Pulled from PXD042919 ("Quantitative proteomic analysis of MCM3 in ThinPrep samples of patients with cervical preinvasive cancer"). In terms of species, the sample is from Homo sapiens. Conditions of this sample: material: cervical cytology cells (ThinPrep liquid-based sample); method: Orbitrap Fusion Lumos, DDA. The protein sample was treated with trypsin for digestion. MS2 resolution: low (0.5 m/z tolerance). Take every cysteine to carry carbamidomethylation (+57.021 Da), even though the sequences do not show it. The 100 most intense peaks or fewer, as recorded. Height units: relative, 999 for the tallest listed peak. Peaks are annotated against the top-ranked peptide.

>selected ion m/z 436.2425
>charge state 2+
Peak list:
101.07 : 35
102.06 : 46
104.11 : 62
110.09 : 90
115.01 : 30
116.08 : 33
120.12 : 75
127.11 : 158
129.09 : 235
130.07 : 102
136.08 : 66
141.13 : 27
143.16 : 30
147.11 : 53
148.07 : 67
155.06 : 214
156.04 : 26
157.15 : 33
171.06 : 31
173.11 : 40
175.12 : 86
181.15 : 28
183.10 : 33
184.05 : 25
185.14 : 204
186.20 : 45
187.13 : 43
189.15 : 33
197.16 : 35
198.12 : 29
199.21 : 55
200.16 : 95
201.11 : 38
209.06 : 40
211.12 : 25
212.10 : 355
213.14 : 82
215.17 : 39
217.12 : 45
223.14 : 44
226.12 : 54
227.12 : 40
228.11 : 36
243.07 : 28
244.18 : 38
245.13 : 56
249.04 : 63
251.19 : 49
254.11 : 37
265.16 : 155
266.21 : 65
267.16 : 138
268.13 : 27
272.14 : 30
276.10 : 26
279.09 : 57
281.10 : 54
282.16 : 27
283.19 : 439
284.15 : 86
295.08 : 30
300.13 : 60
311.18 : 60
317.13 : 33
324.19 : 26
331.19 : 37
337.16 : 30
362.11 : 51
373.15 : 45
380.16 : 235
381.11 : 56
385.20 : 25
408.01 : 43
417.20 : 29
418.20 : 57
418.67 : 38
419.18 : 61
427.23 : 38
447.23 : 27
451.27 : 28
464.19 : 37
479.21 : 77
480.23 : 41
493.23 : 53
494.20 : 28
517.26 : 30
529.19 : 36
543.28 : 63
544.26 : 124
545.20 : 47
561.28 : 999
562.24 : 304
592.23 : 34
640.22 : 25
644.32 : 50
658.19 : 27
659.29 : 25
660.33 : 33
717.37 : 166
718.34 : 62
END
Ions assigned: 189.15 [y_1 +R(me)] | 317.13 [y_2 +Q] | 464.19 [y_3 +F] | 561.28 [y_4 +P] | 660.33 [y_5 +V] | 717.37 [y_6 +G] | 155.06 [b_2 +GP] | 212.10 [b_3 +G] | 311.18 [b_4 +V] | 544.26 [y_4-NH3] | 127.11 [a_2] | 380.16 [a_5] | 120.12 [imm(F)] | 545.20 [y_4-NH3 iso1] | 562.24 [y_4 iso1] | 718.34 [y_6 iso1]
Sequence: GPGVPFQR(me)
Probability: 0.85
Could also be: none
PTMs: methylation on R8
Formula: C40H62N12O10
Error: -0.8 ppm
Intensity explained: 39%
Protein match: Galectin-7 (LGALS7, P47929)
Organism: Homo sapiens